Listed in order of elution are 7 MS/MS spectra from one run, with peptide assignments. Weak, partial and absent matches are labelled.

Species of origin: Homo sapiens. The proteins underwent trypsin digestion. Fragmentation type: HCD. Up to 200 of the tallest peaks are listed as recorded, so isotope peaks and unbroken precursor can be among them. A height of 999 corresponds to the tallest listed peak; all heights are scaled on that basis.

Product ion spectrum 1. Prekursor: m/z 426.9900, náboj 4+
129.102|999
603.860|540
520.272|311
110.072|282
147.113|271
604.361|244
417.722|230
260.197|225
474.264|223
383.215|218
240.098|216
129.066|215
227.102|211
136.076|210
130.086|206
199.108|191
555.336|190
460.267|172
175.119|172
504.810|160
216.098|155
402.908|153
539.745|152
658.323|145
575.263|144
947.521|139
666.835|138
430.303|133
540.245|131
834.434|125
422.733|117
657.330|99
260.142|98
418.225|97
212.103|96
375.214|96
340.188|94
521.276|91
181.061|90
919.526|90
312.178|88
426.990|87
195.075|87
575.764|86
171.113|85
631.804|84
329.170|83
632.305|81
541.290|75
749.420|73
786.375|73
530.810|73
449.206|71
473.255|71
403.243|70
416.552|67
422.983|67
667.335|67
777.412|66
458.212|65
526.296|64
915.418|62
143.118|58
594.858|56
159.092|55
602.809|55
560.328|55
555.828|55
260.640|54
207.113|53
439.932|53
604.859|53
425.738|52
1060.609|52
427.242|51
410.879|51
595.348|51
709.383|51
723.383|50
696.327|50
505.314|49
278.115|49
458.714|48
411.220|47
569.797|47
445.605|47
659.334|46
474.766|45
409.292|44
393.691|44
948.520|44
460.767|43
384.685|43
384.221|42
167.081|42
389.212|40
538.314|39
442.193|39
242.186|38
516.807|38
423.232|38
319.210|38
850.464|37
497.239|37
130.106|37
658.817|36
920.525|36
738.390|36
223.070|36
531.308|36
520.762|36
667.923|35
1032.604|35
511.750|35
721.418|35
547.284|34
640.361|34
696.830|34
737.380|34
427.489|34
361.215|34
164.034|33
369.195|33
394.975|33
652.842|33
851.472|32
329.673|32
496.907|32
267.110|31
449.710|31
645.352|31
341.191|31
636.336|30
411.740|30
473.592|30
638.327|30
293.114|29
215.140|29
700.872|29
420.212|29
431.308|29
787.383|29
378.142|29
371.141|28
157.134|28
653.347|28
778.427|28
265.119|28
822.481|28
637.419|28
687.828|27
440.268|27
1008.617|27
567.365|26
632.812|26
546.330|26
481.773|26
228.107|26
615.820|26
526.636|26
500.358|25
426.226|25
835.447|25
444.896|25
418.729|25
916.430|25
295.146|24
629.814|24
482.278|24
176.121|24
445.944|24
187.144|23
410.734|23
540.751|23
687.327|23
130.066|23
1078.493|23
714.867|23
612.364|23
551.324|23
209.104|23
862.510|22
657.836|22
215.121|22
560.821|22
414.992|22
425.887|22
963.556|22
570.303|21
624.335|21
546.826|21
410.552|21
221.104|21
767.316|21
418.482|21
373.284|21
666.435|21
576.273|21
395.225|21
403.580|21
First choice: [Gln->pyro-Glu]-QQMKPTWRVHGIIK, 0.99
Calculated mass: 1703.9294 Da | Precursor error: +0.9 ppm | Precursor neutral mass: 1703.931 Da
Identified fragments: 110.072 = immonium H, 129.102 = y1-H2O, 130.086 = y1-NH3, 130.106 = y1-H2O iso1, 147.113 = y1, 159.092 = immonium W, 187.144 = y3^2, 212.103 = a2, 223.070 = b2-NH3, 240.098 = b2, 242.186 = y2-H2O, 260.197 = y2, 371.141 = b3, 373.284 = y3, 402.908 = y10^3, 403.243 = y10^3 iso1, 403.580 = y10^3 iso2, 422.733 = p-NH3^4, 422.983 = p-NH3^4 iso1, 423.232 = p-NH3^4 iso2, 426.990 = p^4, 427.242 = p^4 iso1, 427.489 = p^4 iso2, 430.303 = y4, 431.308 = y4 iso1, 444.896 = b11^3, 445.605 = y11^3, 445.944 = y11^3 iso1, 504.810 = y8^2, 505.314 = y8^2 iso1, 511.750 = b8-NH3^2, 541.290 = PTWR internal, 546.330 = y9-H2O^2, 555.336 = y9^2, 567.365 = y5, 569.797 = b9^2, 570.303 = b9^2 iso1, 594.858 = y10-H2O^2, 595.348 = y10-NH3^2, 603.860 = y10^2, 604.361 = y10^2 iso1, 604.859 = y10^2 iso2, 629.814 = b10-NH3^2, 638.327 = b10^2, 640.361 = PTWRV internal, 658.323 = b11-NH3^2, 666.435 = y6, 666.835 = b11^2, 667.335 = b11^2 iso1, 714.867 = b12-NH3^2, 723.383 = b12^2, 777.412 = PTWRVH internal, 1008.617 = y8

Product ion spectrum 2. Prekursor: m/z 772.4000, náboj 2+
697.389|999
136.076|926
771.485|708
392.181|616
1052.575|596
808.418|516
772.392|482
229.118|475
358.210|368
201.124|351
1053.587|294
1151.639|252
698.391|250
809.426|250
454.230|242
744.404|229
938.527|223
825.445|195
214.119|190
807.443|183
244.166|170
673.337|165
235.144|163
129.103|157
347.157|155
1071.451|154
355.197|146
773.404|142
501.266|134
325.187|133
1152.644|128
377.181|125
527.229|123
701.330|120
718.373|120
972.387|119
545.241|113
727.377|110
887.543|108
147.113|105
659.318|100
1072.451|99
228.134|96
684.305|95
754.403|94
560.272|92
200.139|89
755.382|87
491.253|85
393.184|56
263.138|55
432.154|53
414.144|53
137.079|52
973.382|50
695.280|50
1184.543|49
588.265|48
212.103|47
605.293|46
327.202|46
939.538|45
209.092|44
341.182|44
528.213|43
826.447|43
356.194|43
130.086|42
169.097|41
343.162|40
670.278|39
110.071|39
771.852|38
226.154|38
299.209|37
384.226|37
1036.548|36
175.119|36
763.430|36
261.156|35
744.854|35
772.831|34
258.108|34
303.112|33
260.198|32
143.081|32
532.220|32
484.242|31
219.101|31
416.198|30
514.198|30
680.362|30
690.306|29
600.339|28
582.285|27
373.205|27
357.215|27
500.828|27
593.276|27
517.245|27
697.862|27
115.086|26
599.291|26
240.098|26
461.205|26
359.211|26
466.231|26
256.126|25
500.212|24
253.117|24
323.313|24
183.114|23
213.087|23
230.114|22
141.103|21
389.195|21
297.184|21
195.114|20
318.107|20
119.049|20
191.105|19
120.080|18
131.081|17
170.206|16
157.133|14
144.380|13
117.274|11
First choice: DLYVNIQPVQEPK at M+1, 0.90
Calculated mass: 1541.8090 Da | Precursor neutral mass: 1542.785 Da (M+1 peak)
Identified fragments: 129.103 = y1-H2O, 130.086 = y1-NH3, 136.076 = immonium Y, 137.079 = immonium Y iso1, 147.113 = y1, 200.139 = NI-CO internal, 201.124 = a2, 214.119 = VN internal, 226.154 = y2-H2O, 228.134 = NI internal, 229.118 = b2, 230.114 = QE-CO internal, 235.144 = YV-CO internal, 240.098 = QE-H2O internal, 244.166 = y2, 258.108 = QE internal, 263.138 = YV internal, 325.187 = QPV internal, 327.202 = VNI internal, 355.197 = y3-H2O, 356.194 = NIQ internal, 373.205 = y3, 377.181 = YVN internal, 392.181 = b3, 393.184 = b3 iso1, 454.230 = PVQE internal, 484.242 = y4-NH3, 491.253 = b4, 501.266 = y4, 588.265 = b5-NH3, 600.339 = y5, 605.293 = b5, 680.362 = y6-NH3, 697.389 = y6, 698.391 = y6 iso1, 718.373 = b6, 807.443 = y7-H2O, 808.418 = y7-NH3, 809.426 = y7-NH3 iso1, 825.445 = y7, 826.447 = y7 iso1, 938.527 = y8, 939.538 = y8 iso1, 1052.575 = y9, 1053.587 = y9 iso1, 1151.639 = y10, 1152.644 = y10 iso1

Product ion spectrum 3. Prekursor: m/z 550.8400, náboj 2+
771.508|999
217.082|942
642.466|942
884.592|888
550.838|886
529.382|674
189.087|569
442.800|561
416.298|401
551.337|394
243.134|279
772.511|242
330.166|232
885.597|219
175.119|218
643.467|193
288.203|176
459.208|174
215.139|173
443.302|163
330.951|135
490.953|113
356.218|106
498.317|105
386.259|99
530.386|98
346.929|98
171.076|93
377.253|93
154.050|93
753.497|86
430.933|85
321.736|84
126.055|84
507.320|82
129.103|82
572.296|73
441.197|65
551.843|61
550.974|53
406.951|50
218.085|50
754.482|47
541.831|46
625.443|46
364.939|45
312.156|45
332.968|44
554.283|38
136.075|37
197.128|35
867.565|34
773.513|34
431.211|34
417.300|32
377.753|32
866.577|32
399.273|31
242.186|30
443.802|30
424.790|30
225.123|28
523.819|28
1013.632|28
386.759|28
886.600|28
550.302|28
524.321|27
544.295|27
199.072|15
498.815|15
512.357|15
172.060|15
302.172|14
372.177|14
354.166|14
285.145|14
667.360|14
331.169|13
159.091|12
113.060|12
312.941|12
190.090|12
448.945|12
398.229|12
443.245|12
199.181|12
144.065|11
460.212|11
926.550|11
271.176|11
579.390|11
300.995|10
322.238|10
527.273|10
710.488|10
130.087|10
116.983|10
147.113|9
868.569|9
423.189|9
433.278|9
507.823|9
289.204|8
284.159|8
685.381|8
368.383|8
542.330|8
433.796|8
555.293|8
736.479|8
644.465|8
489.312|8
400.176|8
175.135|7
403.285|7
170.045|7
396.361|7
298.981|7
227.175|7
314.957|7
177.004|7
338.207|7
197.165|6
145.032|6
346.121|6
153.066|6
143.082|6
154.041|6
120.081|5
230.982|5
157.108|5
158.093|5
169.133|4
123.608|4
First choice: SELELLKLR, 0.99
Calculated mass: 1099.6601 Da | Precursor error: +4.8 ppm | Precursor neutral mass: 1099.665 Da
Identified fragments: 157.108 = y1-H2O, 158.093 = y1-NH3, 175.119 = y1, 189.087 = a2, 190.090 = a2 iso1, 199.072 = b2-H2O, 199.181 = LL-CO internal, 215.139 = EL-CO internal, 217.082 = b2, 218.085 = b2 iso1, 225.123 = EL-H2O internal, 227.175 = LL internal, 242.186 = LK internal, 243.134 = EL internal, 271.176 = y2-NH3, 288.203 = y2, 289.204 = y2 iso1, 302.172 = a3, 312.156 = b3-H2O, 321.736 = y5^2, 322.238 = y5^2 iso1, 330.166 = b3, 331.169 = b3 iso1, 338.207 = LEL-H2O internal, 354.166 = ELE-H2O internal, 356.218 = LEL internal, 372.177 = ELE internal, 377.253 = y6-H2O^2, 377.753 = y6-H2O^2 iso1, 386.259 = y6^2, 386.759 = y6^2 iso1, 399.273 = y3-NH3, 416.298 = y3, 417.300 = y3 iso1, 431.211 = a4, 433.796 = y7-H2O^2, 441.197 = b4-H2O, 442.800 = y7^2, 443.302 = y7^2 iso1, 443.802 = y7^2 iso2, 459.208 = b4, 460.212 = b4 iso1, 498.317 = y8-H2O^2, 498.815 = y8-H2O^2 iso1, 507.320 = y8^2, 507.823 = y8^2 iso1, 512.357 = y4-NH3, 529.382 = y4, 530.386 = y4 iso1, 541.831 = p-H2O^2, 542.330 = p-H2O^2 iso1, 544.295 = a5, 550.838 = p^2, 551.337 = p^2 iso1, 551.843 = p^2 iso2, 554.283 = b5-H2O, 572.296 = b5, 625.443 = y5-NH3, 642.466 = y5, 643.467 = y5 iso1, 644.465 = y5 iso2, 667.360 = b6-H2O, 685.381 = b6, 753.497 = y6-H2O, 754.482 = y6-NH3, 771.508 = y6, 772.511 = y6 iso1, 773.513 = y6 iso2, 866.577 = y7-H2O, 867.565 = y7-NH3, 868.569 = y7-NH3 iso1, 884.592 = y7, 885.597 = y7 iso1, 886.600 = y7 iso2, 926.550 = b8, 1013.632 = y8

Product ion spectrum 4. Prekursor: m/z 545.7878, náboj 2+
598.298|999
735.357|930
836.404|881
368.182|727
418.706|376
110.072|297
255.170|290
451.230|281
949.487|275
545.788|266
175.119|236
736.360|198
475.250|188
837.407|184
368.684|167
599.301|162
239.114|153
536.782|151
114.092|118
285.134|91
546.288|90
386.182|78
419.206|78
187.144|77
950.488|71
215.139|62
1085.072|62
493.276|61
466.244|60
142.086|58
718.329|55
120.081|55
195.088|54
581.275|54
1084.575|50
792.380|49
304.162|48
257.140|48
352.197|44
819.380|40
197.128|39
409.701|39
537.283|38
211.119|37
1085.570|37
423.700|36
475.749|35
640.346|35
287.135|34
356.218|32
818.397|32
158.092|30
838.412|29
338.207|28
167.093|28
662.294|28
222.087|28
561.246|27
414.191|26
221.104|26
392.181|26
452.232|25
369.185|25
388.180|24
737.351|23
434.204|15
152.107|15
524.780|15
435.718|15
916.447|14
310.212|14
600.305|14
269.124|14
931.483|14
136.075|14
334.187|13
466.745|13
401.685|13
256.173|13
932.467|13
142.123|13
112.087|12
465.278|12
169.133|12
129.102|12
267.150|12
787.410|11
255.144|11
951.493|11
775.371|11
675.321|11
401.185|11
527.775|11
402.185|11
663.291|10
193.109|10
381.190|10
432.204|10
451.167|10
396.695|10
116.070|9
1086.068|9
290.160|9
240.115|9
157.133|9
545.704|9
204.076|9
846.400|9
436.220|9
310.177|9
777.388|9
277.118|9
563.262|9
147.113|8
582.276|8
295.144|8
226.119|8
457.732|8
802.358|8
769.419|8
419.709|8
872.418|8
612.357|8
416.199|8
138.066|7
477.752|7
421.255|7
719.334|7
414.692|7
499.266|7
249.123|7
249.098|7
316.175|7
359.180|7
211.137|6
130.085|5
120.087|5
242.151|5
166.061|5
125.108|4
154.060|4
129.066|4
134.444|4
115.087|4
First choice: [Acetyl]-VLTHFFER, 0.99
Calculated mass: 1089.5607 Da | Precursor error: +0.3 ppm | Precursor neutral mass: 1089.561 Da
Identified fragments: 110.072 = immonium H, 112.087 = immonium R-NH3, 114.092 = a1, 120.081 = immonium F, 142.086 = b1, 158.092 = y1-NH3, 175.119 = y1, 187.144 = LT-CO internal, 197.128 = LT-H2O internal, 211.119 = TH-CO internal, 215.139 = LT internal, 221.104 = TH-H2O internal, 239.114 = TH internal, 240.115 = TH internal iso1, 249.123 = FE-CO internal, 255.170 = b2, 256.173 = b2 iso1, 257.140 = HF-CO internal, 267.150 = FF-CO internal, 277.118 = FE internal, 285.134 = HF internal, 287.135 = y2-NH3, 295.144 = FF internal, 304.162 = y2, 334.187 = LTH-H2O internal, 338.207 = b3-H2O, 352.197 = LTH internal, 356.218 = b3, 359.180 = y5-H2O^2, 368.182 = y5^2, 368.684 = y5^2 iso1, 369.185 = y5^2 iso2, 386.182 = THF internal, 409.701 = y6-H2O^2, 418.706 = y6^2, 419.206 = y6^2 iso1, 419.709 = y6^2 iso2, 432.204 = HFF internal, 434.204 = y3-NH3, 451.230 = y3, 452.232 = y3 iso1, 466.244 = y7-H2O^2, 466.745 = y7-H2O^2 iso1, 475.250 = y7^2, 475.749 = y7^2 iso1, 493.276 = b4, 499.266 = LTHF internal, 536.782 = p-H2O^2, 537.283 = p-H2O^2 iso1, 545.788 = p^2, 546.288 = p^2 iso1, 561.246 = HFFE internal, 581.275 = y4-NH3, 582.276 = y4-NH3 iso1, 598.298 = y4, 599.301 = y4 iso1, 600.305 = y4 iso2, 640.346 = b5, 718.329 = y5-NH3, 719.334 = y5-NH3 iso1, 735.357 = y5, 736.360 = y5 iso1, 787.410 = b6, 818.397 = y6-H2O, 819.380 = y6-NH3, 836.404 = y6, 837.407 = y6 iso1, 838.412 = y6 iso2, 931.483 = y7-H2O, 932.467 = y7-NH3, 949.487 = y7, 950.488 = y7 iso1, 951.493 = y7 iso2

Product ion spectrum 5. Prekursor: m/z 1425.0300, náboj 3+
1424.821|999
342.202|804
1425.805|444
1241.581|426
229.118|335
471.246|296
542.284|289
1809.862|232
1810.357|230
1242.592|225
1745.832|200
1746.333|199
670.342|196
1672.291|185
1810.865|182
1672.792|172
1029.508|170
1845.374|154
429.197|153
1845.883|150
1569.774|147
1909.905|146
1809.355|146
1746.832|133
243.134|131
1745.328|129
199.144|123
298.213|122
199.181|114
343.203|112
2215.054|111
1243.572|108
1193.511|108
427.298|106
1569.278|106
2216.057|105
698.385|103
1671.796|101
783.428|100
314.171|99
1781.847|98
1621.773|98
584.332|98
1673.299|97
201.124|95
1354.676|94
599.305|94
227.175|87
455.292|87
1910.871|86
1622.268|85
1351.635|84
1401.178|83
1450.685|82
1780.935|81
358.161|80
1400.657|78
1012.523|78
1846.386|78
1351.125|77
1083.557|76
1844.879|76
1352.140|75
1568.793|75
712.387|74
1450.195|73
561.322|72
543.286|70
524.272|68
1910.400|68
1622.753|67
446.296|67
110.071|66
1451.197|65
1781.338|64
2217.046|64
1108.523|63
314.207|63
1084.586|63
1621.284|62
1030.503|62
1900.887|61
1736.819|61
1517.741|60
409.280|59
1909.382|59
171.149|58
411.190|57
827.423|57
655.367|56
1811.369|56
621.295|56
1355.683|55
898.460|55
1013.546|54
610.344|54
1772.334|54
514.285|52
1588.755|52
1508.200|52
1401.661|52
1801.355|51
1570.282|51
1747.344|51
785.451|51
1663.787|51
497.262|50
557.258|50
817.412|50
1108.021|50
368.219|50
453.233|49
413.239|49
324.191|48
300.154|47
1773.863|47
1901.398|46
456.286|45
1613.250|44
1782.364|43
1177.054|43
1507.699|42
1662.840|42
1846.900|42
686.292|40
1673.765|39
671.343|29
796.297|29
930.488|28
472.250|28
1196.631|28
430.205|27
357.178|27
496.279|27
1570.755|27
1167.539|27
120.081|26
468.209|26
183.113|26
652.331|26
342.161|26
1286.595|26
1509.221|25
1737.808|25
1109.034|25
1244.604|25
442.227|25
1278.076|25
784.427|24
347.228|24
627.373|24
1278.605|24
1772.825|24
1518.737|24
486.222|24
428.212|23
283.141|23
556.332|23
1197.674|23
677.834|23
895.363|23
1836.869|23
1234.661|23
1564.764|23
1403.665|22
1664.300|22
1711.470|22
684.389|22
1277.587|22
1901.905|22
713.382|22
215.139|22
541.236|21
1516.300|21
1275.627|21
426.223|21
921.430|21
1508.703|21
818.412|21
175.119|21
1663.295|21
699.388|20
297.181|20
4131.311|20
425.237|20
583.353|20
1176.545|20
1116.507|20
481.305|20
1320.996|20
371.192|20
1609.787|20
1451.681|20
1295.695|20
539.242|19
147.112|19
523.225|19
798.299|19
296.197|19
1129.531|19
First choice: IDLIEAGAFTNLDVVFMAHPSQENAAYLPDMAEHDVTVK at M+1, 0.90
Calculated mass: 4271.0555 Da | Precursor neutral mass: 4272.068 Da (M+1 peak)
Identified fragments: 110.071 = immonium H, 120.081 = immonium F, 147.112 = y1, 171.149 = VV-CO internal, 199.144 = VV internal, 199.181 = LI-CO internal, 201.124 = a2, 215.139 = y4-NH3^2, 227.175 = LI internal, 229.118 = b2, 243.134 = IE internal, 314.171 = IEA internal, 314.207 = a3, 324.191 = b3-H2O, 342.202 = b3, 343.203 = b3 iso1, 347.228 = y3, 371.192 = IEAG internal, 442.227 = NLDV internal, 446.296 = y4, 455.292 = b4, 471.246 = DLIE internal, 472.250 = DLIE internal iso1, 556.332 = a5, 561.322 = y5, 584.332 = b5, 621.295 = y11^2, 627.373 = a6, 655.367 = b6, 677.834 = y12^2, 684.389 = a7, 698.385 = y6, 699.388 = y6 iso1, 712.387 = b7, 783.428 = b8, 784.427 = b8 iso1, 827.423 = y7, 898.460 = y8, 930.488 = b9, 1013.546 = b10-H2O, 1029.508 = y9, 1030.503 = y9 iso1, 1108.021 = y20^2, 1108.523 = y20^2 iso1, 1109.034 = y20^2 iso2, 1167.539 = y21-H2O^2, 1176.545 = y21^2, 1177.054 = y21^2 iso1, 1241.581 = y11, 1242.592 = y11 iso1, 1277.587 = y23^2, 1351.125 = y24^2, 1351.635 = y24^2 iso1, 1352.140 = y24^2 iso2, 1354.676 = y12, 1355.683 = y12 iso1, 1400.657 = y25^2, 1450.195 = y26^2, 1450.685 = y26^2 iso1, 1451.197 = y26^2 iso2, 1507.699 = y27^2, 1508.200 = y27^2 iso1, 1508.703 = y27^2 iso2, 1517.741 = y13, 1518.737 = y13 iso1, 1564.764 = b29^2, 1570.755 = y14-H2O, 1588.755 = y14, 1613.250 = b30-H2O^2, 1621.284 = y29^2, 1621.773 = y29^2 iso1, 1622.268 = y29^2 iso2, 1663.295 = y30-NH3^2, 1663.787 = y30-NH3^2 iso1, 1664.300 = y30-NH3^2 iso2, 1671.796 = y30^2, 1672.291 = y30^2 iso1, 1672.792 = y30^2 iso2, 1673.299 = y30^2 iso3, 1736.819 = y31-NH3^2, 1745.328 = y31^2, 1745.832 = y31^2 iso1, 1746.333 = y31^2 iso2, 1746.832 = y31^2 iso3, 1772.334 = y32-NH3^2, 1772.825 = y32-NH3^2 iso1, 1773.863 = y16, 1809.355 = y33^2, 1809.862 = y33^2 iso1, 1810.357 = y33^2 iso2, 1810.865 = y33^2 iso3, 1844.879 = y34^2, 1845.374 = y34^2 iso1, 1845.883 = y34^2 iso2, 1846.386 = y34^2 iso3, 1900.887 = y35-NH3^2, 1901.398 = y35-NH3^2 iso1, 1901.905 = y35-NH3^2 iso2, 1909.382 = y35^2, 2215.054 = y20, 2216.057 = y20 iso1, 2217.046 = y20 iso2

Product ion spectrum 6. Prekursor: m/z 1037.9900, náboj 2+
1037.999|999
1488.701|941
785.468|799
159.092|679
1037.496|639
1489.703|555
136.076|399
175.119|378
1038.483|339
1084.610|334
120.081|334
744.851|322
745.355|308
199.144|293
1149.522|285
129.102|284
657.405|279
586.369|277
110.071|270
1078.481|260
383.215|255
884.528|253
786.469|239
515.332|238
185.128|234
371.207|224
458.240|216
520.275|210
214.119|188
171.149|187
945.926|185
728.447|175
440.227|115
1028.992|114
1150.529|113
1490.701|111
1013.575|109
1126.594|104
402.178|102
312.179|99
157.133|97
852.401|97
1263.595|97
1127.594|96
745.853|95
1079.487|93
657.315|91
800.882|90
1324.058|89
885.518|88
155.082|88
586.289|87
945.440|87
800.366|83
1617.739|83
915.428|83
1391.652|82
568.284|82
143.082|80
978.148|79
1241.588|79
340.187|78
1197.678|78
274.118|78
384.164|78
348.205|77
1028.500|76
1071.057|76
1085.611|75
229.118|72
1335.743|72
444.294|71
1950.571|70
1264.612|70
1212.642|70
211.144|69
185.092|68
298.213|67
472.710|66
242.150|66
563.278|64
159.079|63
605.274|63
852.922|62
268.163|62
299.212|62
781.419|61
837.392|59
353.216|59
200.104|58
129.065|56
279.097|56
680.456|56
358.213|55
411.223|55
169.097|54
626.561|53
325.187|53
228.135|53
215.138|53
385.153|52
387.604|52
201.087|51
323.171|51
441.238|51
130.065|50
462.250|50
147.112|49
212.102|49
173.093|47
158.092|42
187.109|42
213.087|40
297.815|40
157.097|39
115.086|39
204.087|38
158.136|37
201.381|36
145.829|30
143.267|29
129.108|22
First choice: AIWSQ[Deamidated]PELAYEEHHAHR, 0.75; or AIWSQPELAYEEHHAHR at M+1, 0.25
Precursor neutral mass: 2073.965 Da
Identified fragments (first sequence): 110.071 = immonium H, 136.076 = immonium Y, 157.133 = a2, 158.092 = y1-NH3, 159.092 = immonium W, 175.119 = y1, 185.128 = b2, 274.118 = WS internal, 312.179 = y2, 340.187 = PEL internal, 371.207 = b3, 383.215 = y3, 411.223 = PELA internal, 440.227 = b4-H2O, 458.240 = b4, 520.275 = y4, 744.851 = y12^2, 745.355 = y12^2 iso1, 745.853 = y12^2 iso2, 800.366 = y13-H2O^2, 915.428 = y7, 945.926 = y15^2, 1028.992 = p-H2O^2, 1078.481 = y8, 1079.487 = y8 iso1, 1149.522 = y9, 1150.529 = y9 iso1, 1391.652 = y11, 1488.701 = y12, 1489.703 = y12 iso1, 1490.701 = y12 iso2, 1617.739 = y13

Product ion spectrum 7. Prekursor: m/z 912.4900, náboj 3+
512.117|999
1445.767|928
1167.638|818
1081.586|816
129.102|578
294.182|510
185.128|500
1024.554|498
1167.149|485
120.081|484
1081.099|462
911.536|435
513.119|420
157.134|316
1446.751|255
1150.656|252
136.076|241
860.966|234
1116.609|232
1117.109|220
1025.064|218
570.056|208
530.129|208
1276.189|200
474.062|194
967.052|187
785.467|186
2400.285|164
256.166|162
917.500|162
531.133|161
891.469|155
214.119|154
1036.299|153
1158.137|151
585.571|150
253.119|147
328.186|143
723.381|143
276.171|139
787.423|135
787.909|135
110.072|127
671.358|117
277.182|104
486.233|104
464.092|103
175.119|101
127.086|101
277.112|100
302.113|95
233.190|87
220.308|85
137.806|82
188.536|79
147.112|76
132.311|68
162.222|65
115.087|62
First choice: ALAM[Oxidation]TALDVIFKPELLEGIREDFK, 0.90
Calculated mass: 2734.4615 Da | Precursor error: -4.9 ppm | Precursor neutral mass: 2734.448 Da
Identified fragments: 120.081 = immonium F, 129.102 = y1-H2O, 147.112 = y1, 157.134 = a2, 185.128 = b2, 256.166 = b3, 276.171 = y2-H2O, 294.182 = y2, 328.186 = LDV internal, 486.233 = b5-H2O, 723.381 = y12^2, 787.423 = y13^2, 860.966 = y14^2, 917.500 = y15^2, 967.052 = y16^2, 1024.554 = y17^2, 1025.064 = y17^2 iso1, 1081.099 = y18^2, 1116.609 = y19^2, 1117.109 = y19^2 iso1, 1158.137 = y20-H2O^2, 1167.149 = y20^2, 1276.189 = y22^2, 1445.767 = y12